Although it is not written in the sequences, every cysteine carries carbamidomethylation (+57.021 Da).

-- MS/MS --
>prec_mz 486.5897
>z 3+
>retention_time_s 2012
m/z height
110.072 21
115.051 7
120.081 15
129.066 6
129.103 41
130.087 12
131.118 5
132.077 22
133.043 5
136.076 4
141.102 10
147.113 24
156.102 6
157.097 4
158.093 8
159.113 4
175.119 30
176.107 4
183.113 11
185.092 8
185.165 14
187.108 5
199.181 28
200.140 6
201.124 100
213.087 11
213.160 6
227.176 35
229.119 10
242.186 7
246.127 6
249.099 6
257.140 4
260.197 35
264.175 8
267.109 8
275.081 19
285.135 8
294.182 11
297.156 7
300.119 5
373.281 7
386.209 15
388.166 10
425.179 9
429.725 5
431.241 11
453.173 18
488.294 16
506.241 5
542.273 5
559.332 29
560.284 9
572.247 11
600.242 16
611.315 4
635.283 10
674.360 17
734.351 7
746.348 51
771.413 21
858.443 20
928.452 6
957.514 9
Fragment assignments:
* 133.043 = C(cam) immonium
* 158.093 = y1-NH3
* 175.119 = y1
* 275.081 = b2
* 300.119 = SPD internal
* 386.209 = y8²⁺
* 388.166 = b3
* 429.725 = y9²⁺
* 488.294 = y5
* 559.332 = y6
* 674.360 = y7
* 771.413 = y8
* 858.443 = y9
* 957.514 = y10
ID: NCIIVSPDAGGAKR [0.99]
Modified residues: only the fixed ones | Chemical formula: C60H104N20O20S | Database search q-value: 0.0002 | From protein: Ribose-phosphate pyrophosphokinase 2 (Prps2, Q9CS42) | Protein positions: 164-177 | Organism: Mus musculus

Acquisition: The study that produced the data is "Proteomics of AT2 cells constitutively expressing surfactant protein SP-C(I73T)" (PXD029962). Sample organism: Mus musculus. Sample conditions: strain: C57BL/6J; material: isolated lung alveolar type 2 cells; genotype: Sftpc I73T knock-in (I73T/CreERT). Digestion enzyme: trypsin. Mass spectrometer: Q Exactive HF. Fragmentation method: HCD.